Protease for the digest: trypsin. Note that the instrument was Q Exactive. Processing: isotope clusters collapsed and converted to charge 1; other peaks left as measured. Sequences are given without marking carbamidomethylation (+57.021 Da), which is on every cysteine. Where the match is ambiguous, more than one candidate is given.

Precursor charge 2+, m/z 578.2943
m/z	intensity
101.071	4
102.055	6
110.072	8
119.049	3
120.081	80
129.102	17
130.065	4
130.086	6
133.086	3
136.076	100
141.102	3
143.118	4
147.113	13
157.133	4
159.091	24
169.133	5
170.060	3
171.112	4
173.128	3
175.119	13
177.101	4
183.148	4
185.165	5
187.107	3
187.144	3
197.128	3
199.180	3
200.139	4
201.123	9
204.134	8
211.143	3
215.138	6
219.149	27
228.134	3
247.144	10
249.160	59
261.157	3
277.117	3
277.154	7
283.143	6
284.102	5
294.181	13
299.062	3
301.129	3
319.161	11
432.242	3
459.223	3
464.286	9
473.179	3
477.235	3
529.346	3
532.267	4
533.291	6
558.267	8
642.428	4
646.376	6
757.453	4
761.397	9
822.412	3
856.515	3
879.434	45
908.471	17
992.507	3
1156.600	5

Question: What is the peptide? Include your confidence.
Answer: {"YIGGWDGIFK": "firm, 99%"}

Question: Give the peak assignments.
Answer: immonium F = 120.081, y1-18 = 129.102, y1-17 = 130.086, immonium Y = 136.076, IG-28 internal = 143.118, y1 = 147.113, immonium W = 159.091, IG internal = 171.112, IGG internal = 228.134, a2 = 249.160, IF internal = 261.157, b2 = 277.154, y2 = 294.181, GGW internal = 301.129, y4 = 464.286, y7 = 822.412, y8 = 879.434